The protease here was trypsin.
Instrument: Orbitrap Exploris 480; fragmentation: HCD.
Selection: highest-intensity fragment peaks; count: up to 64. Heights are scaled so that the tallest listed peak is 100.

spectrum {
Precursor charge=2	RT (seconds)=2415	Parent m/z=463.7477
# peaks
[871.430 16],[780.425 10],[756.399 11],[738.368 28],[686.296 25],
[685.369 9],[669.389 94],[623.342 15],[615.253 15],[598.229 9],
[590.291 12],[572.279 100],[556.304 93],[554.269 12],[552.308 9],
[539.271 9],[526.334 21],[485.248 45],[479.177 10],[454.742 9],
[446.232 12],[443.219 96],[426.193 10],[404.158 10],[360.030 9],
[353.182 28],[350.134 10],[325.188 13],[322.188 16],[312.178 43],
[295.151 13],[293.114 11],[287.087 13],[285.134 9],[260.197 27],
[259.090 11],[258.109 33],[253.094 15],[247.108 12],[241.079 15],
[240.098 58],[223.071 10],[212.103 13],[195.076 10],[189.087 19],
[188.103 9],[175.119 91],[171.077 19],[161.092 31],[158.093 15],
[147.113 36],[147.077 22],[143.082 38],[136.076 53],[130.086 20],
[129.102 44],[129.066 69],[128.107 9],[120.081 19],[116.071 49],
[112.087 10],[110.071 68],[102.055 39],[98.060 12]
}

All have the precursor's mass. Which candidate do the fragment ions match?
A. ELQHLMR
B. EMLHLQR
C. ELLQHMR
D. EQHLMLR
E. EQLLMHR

EQLLMHR, listed as E. Tally of matched b and y ions: 2 for A, 1 for B, 2 for C, 3 for D and 6 for E.

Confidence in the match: 99%
Interpreted peaks:
mz,ion
102.055,a1
110.071,imm. H
112.087,imm. R-NH3
158.093,y1-NH3
175.119,y1
240.098,b2-H2O
241.079,b2-NH3
258.109,b2
295.151,y2-NH3
312.178,y2
353.182,b3-H2O
426.193,y3-NH3
443.219,y3
454.742,precursor-H2O^2+
556.304,y4
669.389,y5
780.425,y6-NH3